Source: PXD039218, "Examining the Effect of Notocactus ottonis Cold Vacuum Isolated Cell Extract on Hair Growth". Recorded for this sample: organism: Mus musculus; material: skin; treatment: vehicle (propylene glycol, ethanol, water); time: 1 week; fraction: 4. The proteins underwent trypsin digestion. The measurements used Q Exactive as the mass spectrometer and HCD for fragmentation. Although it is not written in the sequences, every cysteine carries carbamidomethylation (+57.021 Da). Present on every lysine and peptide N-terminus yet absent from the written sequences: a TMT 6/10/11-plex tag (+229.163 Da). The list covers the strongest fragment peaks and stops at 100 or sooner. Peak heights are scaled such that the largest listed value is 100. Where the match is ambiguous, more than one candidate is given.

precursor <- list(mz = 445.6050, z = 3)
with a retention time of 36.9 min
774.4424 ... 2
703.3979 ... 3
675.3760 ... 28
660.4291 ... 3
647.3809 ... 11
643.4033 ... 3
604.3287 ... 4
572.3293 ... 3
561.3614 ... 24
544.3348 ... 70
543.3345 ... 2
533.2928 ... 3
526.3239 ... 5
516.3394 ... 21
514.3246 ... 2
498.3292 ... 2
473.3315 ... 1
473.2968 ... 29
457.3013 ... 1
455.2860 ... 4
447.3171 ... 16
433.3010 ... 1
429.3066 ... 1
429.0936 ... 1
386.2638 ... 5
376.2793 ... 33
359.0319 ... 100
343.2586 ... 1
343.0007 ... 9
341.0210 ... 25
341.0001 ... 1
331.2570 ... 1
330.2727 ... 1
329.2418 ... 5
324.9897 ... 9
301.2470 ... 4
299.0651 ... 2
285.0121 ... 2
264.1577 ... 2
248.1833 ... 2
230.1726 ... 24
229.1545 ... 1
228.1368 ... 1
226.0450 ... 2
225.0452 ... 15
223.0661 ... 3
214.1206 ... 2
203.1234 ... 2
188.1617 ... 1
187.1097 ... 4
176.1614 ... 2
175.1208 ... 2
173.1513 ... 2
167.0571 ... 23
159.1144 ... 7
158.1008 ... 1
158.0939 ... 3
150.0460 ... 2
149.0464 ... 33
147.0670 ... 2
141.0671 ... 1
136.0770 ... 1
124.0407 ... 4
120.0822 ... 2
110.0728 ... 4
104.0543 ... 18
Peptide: VGSAMVNAK
ID confidence: 0.99
Modifications: only the fixed ones; Monoisotopic mass: 1333.7794 Da; Cleavages seen: 8 of 8; Protein: Coagulation factor XIII A chain (F13a1, Q8BH61); Location: 262-270; Measured neutral mass: 1333.793 Da
Peak annotations:
m/z 104.0543: imm M
m/z 214.1206: internal VN
m/z 230.1726: intact tag
m/z 301.2470: a1
m/z 329.2418: b1
m/z 376.2793: y1
m/z 386.2638: b2
m/z 429.3066: y2-H2O
m/z 447.3171: y2
m/z 455.2860: b3-H2O
m/z 473.2968: b3
m/z 516.3394: a4
m/z 526.3239: b4-H2O
m/z 544.3348: b4
m/z 561.3614: y3
m/z 643.4033: y4-NH3
m/z 647.3809: a5
m/z 660.4291: y4
m/z 675.3760: b5
m/z 774.4424: b6